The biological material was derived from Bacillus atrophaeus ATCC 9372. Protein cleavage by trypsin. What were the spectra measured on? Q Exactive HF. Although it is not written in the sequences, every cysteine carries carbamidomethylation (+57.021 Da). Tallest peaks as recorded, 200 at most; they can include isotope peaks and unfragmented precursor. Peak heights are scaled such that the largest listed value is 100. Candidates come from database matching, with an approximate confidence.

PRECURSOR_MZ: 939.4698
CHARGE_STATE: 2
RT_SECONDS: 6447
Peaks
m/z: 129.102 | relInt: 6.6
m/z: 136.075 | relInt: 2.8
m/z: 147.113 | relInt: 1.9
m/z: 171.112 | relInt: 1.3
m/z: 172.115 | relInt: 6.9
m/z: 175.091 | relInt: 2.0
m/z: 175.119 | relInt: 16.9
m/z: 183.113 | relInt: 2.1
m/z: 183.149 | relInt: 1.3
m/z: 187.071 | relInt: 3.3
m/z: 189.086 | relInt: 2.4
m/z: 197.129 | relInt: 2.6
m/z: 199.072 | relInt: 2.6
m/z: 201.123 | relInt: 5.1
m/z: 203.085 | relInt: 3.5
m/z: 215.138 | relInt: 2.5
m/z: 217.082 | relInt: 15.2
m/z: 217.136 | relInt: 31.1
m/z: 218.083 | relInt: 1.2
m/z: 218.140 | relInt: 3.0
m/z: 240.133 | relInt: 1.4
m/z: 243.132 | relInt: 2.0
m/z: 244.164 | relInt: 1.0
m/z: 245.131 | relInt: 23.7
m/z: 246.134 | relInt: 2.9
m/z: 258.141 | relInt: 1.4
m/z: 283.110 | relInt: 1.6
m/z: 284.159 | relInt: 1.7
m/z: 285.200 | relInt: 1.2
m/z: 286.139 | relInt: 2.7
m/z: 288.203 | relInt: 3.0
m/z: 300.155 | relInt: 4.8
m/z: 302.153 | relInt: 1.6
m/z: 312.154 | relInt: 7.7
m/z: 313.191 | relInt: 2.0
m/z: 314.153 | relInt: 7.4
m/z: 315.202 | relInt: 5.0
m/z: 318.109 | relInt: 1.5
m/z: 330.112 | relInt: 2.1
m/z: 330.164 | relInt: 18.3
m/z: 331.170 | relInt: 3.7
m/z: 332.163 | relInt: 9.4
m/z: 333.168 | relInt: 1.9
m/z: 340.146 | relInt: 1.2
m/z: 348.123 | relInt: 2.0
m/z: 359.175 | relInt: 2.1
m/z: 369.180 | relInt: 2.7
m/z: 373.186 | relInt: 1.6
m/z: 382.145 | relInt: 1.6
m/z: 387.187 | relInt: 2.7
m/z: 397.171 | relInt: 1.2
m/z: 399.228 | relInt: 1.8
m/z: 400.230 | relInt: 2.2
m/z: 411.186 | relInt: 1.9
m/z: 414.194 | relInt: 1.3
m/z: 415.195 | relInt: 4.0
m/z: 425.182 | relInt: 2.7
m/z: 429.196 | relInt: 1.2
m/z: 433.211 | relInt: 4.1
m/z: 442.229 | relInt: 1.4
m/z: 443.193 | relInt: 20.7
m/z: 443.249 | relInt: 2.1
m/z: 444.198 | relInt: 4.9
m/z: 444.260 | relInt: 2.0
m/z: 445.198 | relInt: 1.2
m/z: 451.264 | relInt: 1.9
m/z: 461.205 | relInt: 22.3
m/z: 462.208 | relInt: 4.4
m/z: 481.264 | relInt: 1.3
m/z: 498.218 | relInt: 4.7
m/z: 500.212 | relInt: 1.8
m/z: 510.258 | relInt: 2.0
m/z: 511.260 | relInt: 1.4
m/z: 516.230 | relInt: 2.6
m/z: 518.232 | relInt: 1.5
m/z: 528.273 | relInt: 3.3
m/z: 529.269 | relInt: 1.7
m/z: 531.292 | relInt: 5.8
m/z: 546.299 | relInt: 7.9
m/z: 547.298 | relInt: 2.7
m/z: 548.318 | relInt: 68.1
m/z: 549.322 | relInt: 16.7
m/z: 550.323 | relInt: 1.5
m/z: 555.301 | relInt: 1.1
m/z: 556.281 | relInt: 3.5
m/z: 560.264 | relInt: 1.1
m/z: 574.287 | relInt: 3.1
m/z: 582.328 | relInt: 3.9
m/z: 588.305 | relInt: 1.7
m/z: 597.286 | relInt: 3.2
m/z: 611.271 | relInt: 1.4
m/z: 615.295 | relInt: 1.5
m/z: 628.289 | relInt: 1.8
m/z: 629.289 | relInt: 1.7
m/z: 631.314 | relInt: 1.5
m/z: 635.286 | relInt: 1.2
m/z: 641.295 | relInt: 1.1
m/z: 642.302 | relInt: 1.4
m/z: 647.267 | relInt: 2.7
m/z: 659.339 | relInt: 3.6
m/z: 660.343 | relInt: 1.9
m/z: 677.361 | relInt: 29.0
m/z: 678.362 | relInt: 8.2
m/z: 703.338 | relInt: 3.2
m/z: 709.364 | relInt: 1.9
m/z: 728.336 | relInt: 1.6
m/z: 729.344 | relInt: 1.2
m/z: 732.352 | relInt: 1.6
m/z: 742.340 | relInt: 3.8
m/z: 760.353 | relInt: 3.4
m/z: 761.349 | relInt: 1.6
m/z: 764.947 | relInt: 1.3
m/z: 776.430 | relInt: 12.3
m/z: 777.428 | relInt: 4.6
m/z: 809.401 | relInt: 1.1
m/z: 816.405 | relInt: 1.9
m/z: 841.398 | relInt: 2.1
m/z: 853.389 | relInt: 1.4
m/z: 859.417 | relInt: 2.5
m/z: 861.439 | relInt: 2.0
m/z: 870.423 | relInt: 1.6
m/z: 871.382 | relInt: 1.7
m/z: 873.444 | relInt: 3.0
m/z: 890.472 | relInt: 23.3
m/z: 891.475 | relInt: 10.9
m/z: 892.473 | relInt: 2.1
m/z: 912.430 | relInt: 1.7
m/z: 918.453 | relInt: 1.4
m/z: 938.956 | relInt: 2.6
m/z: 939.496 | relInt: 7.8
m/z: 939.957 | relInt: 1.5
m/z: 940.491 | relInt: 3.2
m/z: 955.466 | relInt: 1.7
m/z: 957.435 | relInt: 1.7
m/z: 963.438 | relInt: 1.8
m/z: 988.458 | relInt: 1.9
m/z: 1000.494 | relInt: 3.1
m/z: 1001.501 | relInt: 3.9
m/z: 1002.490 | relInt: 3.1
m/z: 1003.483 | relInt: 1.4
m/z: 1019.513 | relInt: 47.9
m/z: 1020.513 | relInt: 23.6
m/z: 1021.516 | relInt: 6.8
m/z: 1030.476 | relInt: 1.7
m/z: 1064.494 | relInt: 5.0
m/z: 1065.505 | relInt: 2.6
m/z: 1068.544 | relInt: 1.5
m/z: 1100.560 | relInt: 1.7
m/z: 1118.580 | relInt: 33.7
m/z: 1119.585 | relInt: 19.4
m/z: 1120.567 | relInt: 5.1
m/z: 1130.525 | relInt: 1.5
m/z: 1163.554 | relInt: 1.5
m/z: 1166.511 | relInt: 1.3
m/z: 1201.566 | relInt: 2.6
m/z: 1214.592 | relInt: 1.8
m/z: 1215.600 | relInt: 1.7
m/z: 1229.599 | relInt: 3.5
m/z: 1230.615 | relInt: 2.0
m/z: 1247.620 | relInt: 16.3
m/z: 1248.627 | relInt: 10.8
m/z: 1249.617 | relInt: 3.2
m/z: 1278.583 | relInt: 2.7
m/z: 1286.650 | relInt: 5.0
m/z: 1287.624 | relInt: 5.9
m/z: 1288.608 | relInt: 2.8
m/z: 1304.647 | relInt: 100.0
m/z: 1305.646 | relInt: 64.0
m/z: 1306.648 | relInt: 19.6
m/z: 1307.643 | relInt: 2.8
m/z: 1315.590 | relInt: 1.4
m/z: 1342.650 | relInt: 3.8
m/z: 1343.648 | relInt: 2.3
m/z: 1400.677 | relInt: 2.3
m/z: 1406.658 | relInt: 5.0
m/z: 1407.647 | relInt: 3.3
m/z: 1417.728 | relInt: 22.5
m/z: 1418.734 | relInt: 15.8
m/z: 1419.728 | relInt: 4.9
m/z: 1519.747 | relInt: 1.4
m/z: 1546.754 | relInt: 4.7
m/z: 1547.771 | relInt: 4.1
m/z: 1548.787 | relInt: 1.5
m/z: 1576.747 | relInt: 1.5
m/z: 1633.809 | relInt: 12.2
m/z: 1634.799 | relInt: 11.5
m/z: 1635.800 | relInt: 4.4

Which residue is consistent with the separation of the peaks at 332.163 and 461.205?
Gap of 129.042 observed, consistent with residue mass 129.043 for glutamate (E).

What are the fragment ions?
mz,ion
175.119,y1 +R
288.203,y2 +I
451.264,y3 +Y
548.318,y4 +P
677.361,y5 +E
776.430,y6 +V
890.472,y7 +N
1019.513,y8 +E
510.258,y8(2+)
1118.580,y9 +V
1247.620,y10 +E
1304.647,y11 +G
1417.728,y12 +I
709.364,y12(2+)
1546.754,y13 +E
1633.809,y14 +S
245.131,b2 +ML
332.163,b3 +S
461.205,b4 +E
574.287,b5 +I
631.314,b6 +G
760.353,b7 +E
859.417,b8 +V
988.458,b9 +E
1201.566,b11 +NV
531.292,y4-17
873.444,y7-17
1001.501,y8-18
1002.490,y8-17
1100.560,y9-18
1229.599,y10-18
1286.650,y11-18
1287.624,y11-17
314.153,b3-18
443.193,b4-18
556.281,b5-18
742.340,b7-18
841.398,b8-18
217.136,a2
433.211,a4
732.352,a7
171.112,int(IG)
183.113,int(LS-18)
187.071,int(GE)
189.086,int(SE-28)
199.072,int(SE-18)
201.123,int(LS)
215.138,int(EI-28)
217.082,int(SE)
243.132,int(EI)
286.139,int(GEV)
300.155,int(EIG)
312.154,int(LSE-18)
330.164,int(LSE)
387.187,int(SEIG)
429.196,int(EIGE)
442.229,int(VENV)
443.249,int(LSEI)
136.075,imm Y
218.083,int(SE) iso1
218.140,a2 iso1
246.134,b2 iso1
331.170,int(LSE) iso1
333.168,b3 iso1
444.198,b4-18 iso1
445.198,b4-18 iso2
462.208,b4 iso1
549.322,y4 iso1
550.323,y4 iso2
678.362,y5 iso1
777.428,y6 iso1
891.475,y7 iso1
892.473,y7 iso2
1020.513,y8 iso1
1021.516,y8 iso2
1119.585,y9 iso1
1248.627,y10 iso1
1305.646,y11 iso1
1306.648,y11 iso2
1307.643,y11 iso3
1418.734,y12 iso1
1419.728,y12 iso2
1547.771,y13 iso1
1548.787,y13 iso2
1634.799,y14 iso1
1635.800,y14 iso2

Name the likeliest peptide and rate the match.
MLSEIGEVENVEPYIR (99%)